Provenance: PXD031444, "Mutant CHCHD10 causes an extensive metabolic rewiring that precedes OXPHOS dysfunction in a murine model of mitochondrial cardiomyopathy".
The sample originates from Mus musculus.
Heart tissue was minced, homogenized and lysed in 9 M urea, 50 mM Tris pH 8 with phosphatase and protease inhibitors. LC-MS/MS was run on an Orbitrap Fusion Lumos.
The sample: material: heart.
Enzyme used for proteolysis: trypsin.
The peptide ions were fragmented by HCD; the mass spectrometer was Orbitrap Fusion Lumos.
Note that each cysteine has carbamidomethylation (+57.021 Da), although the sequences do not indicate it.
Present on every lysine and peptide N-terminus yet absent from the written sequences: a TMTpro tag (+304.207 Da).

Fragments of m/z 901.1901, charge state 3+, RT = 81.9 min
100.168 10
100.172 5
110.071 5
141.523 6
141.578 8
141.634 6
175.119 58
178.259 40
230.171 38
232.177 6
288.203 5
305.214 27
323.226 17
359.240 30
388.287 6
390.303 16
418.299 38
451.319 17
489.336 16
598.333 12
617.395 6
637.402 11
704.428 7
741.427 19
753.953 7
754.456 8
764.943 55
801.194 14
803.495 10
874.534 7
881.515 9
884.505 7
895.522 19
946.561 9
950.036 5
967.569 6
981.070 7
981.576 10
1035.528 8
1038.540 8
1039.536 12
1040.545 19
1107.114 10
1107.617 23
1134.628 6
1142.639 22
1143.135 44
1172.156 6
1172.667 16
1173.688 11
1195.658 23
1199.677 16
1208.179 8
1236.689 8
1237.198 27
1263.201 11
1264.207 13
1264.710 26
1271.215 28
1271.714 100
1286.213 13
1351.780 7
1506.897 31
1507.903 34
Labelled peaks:
175.119  y1 +R
288.203  y2 +I
359.240  y3 +A
741.427  y7
1506.897  y11
753.953  y11^2
950.036  y15^2
1107.114  y18^2 +SQV
1142.639  y19^2 +A
418.299  b1 +I
489.336  b2 +A
704.428  b4 +SQ
803.495  b5 +V
874.534  b6 +A
1195.658  b9 +ALD[Cation:Na]
981.070  b13^2
1172.156  b17^2
390.303  a1
895.522  precursor-17^3
305.214  cleaved tag
754.456  y11^2 iso1
981.576  b13^2 iso1
1107.617  y18^2 iso1
1143.135  y19^2 iso1
1507.903  y11 iso1
Interpretation: IASQVAALDLGYKPGVEAIR + a sodium ion in place of a proton (+21.982 Da) (site open) (90%)
Protein match: NADH-ubiquinone oxidoreductase 75 kDa subunit, mitochondrial (Ndufs1, Q91VD9); Protein's organism: Mus musculus; Measured neutral mass: 2700.548 Da